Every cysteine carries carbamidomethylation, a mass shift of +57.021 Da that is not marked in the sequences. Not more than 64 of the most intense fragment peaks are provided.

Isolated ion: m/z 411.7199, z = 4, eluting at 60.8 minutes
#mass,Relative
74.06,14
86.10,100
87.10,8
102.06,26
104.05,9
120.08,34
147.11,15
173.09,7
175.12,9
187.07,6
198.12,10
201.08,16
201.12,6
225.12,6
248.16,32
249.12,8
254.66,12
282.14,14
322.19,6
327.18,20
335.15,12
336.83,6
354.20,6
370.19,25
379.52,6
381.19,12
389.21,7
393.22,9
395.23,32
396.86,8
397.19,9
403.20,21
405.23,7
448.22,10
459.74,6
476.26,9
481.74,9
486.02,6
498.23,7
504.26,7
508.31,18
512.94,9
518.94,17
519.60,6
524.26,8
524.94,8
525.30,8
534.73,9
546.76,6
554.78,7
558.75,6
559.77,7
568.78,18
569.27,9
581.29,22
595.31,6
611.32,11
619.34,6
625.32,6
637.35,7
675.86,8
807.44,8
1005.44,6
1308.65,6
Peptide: AEEAHKDLLEIFTK (confidence 99%)
Modifications: none; Chemical formula: C74H118N18O24; Monoisotopic mass: 1642.8566 Da; Precursor mass error: -3.7 ppm; Matched intensity: 47%; Bond coverage: 7 of 13; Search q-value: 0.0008; Protein match: Dienelactone hydrolase domain-containing protein (L484_010045, W9SA73)
Labelled peaks:
| m/z | ion |
|---|---|
| 86.10 | L/I immonium |
| 87.10 | L/I immonium isotope |
| 102.06 | E immonium |
| 120.08 | F immonium |
| 147.11 | y1 |
| 198.12 | y3++ |
| 201.08 | b2 |
| 248.16 | y2 |
| 249.12 | int FT |
| 254.66 | y4++ |
| 379.52 | b10+++ |
| 395.23 | y3 |
| 504.26 | b9++ |
| 508.31 | y4 |
| 524.94 | y13+++ |
| 559.77 | b10-H2O++ |
| 568.78 | b10++ |
| 619.34 | y5-H2O |
| 625.32 | b11++ |
| 637.35 | y5 |

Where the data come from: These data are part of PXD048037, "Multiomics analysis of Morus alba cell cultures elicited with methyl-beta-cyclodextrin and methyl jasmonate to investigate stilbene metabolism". Organism: Morus alba. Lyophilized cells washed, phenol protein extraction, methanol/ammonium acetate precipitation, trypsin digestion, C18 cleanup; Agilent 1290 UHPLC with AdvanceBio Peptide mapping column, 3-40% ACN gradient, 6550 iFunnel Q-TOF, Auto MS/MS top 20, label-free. Conditions of this sample: material: suspension culture cells; extract: total protein, phenol extraction, tryptic digest. Enzymatic digestion was performed using trypsin. Acquisition: CID on 6550 iFunnel Q-TOF LC/MS.